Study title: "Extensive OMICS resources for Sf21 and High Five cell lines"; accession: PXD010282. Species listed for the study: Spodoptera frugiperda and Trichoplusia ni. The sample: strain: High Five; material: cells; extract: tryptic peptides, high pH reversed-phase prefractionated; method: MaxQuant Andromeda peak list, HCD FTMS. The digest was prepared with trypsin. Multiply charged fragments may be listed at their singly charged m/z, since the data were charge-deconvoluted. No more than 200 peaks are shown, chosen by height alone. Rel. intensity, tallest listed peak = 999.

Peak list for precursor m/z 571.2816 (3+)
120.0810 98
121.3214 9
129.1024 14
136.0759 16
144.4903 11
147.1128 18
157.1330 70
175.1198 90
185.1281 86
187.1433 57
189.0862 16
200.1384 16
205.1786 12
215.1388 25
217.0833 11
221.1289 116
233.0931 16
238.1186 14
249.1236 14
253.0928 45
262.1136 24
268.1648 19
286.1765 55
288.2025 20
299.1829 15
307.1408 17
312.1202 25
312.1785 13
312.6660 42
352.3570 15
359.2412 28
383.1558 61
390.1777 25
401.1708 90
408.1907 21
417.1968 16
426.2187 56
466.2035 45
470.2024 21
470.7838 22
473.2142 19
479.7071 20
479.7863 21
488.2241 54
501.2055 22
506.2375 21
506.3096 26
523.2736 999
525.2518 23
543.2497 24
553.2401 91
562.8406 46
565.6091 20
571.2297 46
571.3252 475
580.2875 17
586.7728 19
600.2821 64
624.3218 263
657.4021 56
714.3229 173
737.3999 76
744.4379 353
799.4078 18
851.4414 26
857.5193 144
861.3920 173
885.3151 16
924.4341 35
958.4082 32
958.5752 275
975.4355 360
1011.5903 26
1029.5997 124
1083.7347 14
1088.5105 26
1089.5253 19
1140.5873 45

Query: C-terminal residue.
Arginine (R)

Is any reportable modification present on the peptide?
Nope.

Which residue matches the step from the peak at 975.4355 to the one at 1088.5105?
The observed gap, 113.0750, agrees with the residue mass of leucine or isoleucine (L/I), 113.0841.

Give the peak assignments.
{"120.0810": "imm(F)", "175.1198": "y1", "187.1433": "internal LT-28", "215.1388": "internal LT", "221.1289": "a2", "249.1236": "b2", "253.0928": "internal DH", "312.1785": "y2", "312.6660": "y5^2", "426.2187": "y3", "466.2035": "internal DHVN", "473.2142": "a4", "479.7071": "b8-17^2", "488.2241": "b8^2", "501.2055": "b4", "506.2375": "y4-17", "523.2736": "y4", "565.6091": "precursor-17^3", "586.7728": "b10-17^2", "600.2821": "b5", "624.3218": "y5", "714.3229": "b6", "737.3999": "y6", "851.4414": "y7", "861.3920": "b7", "958.4082": "b8-17", "975.4355": "b8", "1088.5105": "b9"}

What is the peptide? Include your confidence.
#1 TFDHVNFNLTPNHR: confident, 99%

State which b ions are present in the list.
b2, b4, b5, b6, b7, b8 and b9.